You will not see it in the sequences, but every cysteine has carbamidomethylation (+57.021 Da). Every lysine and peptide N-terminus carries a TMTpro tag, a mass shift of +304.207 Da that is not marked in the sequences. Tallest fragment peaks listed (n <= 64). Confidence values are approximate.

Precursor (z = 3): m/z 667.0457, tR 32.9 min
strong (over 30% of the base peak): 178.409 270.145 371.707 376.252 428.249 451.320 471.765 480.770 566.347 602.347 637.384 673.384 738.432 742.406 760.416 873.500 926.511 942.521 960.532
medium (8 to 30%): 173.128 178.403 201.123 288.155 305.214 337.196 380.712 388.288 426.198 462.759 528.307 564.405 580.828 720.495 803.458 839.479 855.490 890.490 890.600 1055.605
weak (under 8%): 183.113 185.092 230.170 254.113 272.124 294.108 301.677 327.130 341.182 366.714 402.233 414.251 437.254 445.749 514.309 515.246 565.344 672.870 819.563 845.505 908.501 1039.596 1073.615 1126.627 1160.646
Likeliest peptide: APEASLSLSTTADK, almost certain
Modifications: only the fixed ones | Chemical formula: C74[13C]14H149N17[15N]4O30 | Calculated monoisotopic mass: 1998.1130 Da | Share of listed intensity explained: 67% | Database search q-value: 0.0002 | Organism: Homo sapiens | Neutral mass: 1998.115 Da
Peak assignments: 173.128 = int SL-CO, 183.113 = int SL-H2O, 201.123 = int SL, 270.145 = int SLS-H2O, 288.155 = int SLS, 305.214 = whole tag, 376.252 = b(1), 451.320 = y(1), 566.347 = y(2), 602.347 = b(3), 637.384 = y(3), 673.384 = b(4), 738.432 = y(4), 742.406 = b(5)-H2O, 760.416 = b(5), 839.479 = y(5), 845.505 = a(6), 855.490 = b(6)-H2O, 873.500 = b(6), 908.501 = y(6)-H2O, 926.511 = y(6), 942.521 = b(7)-H2O, 960.532 = b(7), 1039.596 = y(7), 1055.605 = b(8)-H2O, 1073.615 = b(8), 1126.627 = y(8), 1160.646 = b(9)

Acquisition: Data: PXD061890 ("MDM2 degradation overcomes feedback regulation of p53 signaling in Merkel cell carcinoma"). Sample: Homo sapiens. Protein digestion was performed with trypsin. Tandem mass spectra were obtained on Orbitrap Fusion Lumos by means of HCD fragmentation.